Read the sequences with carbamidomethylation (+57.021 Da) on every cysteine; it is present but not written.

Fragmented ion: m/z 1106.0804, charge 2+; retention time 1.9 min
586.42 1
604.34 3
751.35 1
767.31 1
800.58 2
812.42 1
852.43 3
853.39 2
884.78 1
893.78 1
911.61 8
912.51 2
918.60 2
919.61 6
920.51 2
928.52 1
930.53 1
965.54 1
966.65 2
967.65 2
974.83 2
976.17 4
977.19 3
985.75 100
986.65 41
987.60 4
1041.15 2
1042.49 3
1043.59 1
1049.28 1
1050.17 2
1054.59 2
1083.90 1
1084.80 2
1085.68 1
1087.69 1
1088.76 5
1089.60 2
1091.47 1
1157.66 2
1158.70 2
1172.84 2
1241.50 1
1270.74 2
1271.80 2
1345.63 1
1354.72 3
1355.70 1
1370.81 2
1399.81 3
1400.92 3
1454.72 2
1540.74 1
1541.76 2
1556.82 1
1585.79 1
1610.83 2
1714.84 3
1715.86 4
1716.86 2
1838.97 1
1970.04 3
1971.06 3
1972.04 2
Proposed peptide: IQPSAEGEELDLETLAAALLK
Match probability: 0.90
Modified residues: none | Precursor mass error: -9.9 ppm | Matched intensity: 51% | Bond coverage: 7 of 20 | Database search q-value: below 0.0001 | Observed mass: 2210.146 Da
Assignments:
586.42 1 y6
604.34 3 ?
751.35 1 ?
767.31 1 ?
800.58 2 ?
812.42 1 ?
852.43 3 ?
853.39 2 ?
884.78 1 ?
893.78 1 ?
911.61 8 y9-H2O
912.51 2 ?
918.60 2 ?
919.61 6 ?
920.51 2 ?
928.52 1 ?
930.53 1 ?
965.54 1 ?
966.65 2 ?
967.65 2 ?
974.83 2 ?
976.17 4 ?
977.19 3 ?
985.75 100 y19++
986.65 41 ?
987.60 4 ?
1041.15 2 ?
1042.49 3 y10
1043.59 1 y10 isotope
1049.28 1 ?
1050.17 2 ?
1054.59 2 ?
1083.90 1 ?
1084.80 2 ?
1085.68 1 ?
1087.69 1 ?
1088.76 5 ?
1089.60 2 ?
1091.47 1 ?
1157.66 2 y11
1158.70 2 y11 isotope
1172.84 2 ?
1241.50 1 ?
1270.74 2 y12
1271.80 2 y12 isotope
1345.63 1 ?
1354.72 3 ?
1355.70 1 ?
1370.81 2 ?
1399.81 3 y13
1400.92 3 y13 isotope
1454.72 2 ?
1540.74 1 ?
1541.76 2 ?
1556.82 1 ?
1585.79 1 ?
1610.83 2 ?
1714.84 3 y16
1715.86 4 y16 isotope
1716.86 2 ?
1838.97 1 ?
1970.04 3 y19
1971.06 3 y19 isotope
1972.04 2 ?

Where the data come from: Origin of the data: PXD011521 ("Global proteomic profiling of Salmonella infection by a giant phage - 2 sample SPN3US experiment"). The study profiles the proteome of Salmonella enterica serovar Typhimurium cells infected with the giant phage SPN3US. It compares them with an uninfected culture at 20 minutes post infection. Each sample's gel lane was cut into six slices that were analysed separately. The digest was prepared with trypsin. Spectrometer: LTQ Orbitrap Velos. Fragment m/z values are accurate only to about 0.5.